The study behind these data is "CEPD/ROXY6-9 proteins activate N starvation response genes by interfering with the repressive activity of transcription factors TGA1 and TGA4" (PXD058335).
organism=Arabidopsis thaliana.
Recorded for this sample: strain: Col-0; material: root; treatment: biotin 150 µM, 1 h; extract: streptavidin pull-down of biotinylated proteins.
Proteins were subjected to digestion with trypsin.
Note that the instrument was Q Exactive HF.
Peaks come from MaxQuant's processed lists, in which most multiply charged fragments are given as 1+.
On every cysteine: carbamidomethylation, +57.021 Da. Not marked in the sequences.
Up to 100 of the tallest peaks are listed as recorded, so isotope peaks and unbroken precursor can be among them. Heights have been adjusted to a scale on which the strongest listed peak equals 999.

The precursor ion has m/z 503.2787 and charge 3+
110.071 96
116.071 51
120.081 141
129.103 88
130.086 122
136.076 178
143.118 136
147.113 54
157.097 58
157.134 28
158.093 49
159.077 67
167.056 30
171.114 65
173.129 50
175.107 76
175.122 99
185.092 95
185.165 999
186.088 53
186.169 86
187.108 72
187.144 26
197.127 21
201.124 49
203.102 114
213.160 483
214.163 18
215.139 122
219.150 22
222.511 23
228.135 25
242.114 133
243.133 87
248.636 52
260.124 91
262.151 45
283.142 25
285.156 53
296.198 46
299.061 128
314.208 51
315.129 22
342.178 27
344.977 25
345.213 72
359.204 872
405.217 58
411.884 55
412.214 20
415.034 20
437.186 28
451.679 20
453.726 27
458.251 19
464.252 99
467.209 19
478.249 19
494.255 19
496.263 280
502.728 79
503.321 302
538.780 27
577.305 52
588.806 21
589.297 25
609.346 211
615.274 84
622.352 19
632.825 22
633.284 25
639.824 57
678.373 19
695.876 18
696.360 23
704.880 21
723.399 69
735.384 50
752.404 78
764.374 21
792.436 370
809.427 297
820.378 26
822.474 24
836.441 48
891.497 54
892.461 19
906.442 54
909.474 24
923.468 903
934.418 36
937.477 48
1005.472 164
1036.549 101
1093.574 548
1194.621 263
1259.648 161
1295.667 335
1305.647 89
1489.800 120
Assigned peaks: {"262.151": "y2", "359.204": "y3", "496.263": "y4", "248.636": "y4 2+", "609.346": "y5", "752.404": "y6", "809.427": "y7", "405.217": "y7 2+", "923.468": "y8", "1036.549": "y9", "1093.574": "y10", "1194.621": "y11", "1295.667": "y12", "704.880": "y13 2+", "213.160": "b2", "314.208": "b3", "158.093": "y1-NH3", "342.178": "y3-NH3", "478.249": "y4-H2O", "735.384": "y6-NH3", "906.442": "y8-NH3", "453.726": "y8-NH3 2+", "538.780": "y10-NH3 2+", "588.806": "y11-H2O 2+", "589.297": "y11-NH3 2+", "639.824": "y12-NH3 2+", "695.876": "y13-H2O 2+", "296.198": "b3-H2O", "185.165": "a2", "143.118": "internal GI-CO", "157.097": "internal PS-CO", "159.077": "internal TG", "171.114": "internal GI", "175.107": "internal TT-CO", "185.092": "internal PS", "187.144": "internal LT-CO", "197.127": "internal LT-H2O", "203.102": "internal TT", "215.139": "internal LT", "228.135": "internal IN", "242.114": "internal TTG-H2O", "260.124": "internal TTG", "285.156": "internal GIN", "315.129": "internal NGE[Methyl]", "110.071": "Imm-H", "186.169": "a2 isotope", "214.163": "b2 isotope"}
Candidate sequences:
- VLTTGINGE[Methyl]LHPSR, good, 90%
PTMs: methylation on E9; Calculated monoisotopic mass: 1506.8154 Da; Intensity explained: 67%; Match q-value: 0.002; Precursor neutral mass: 1506.814 Da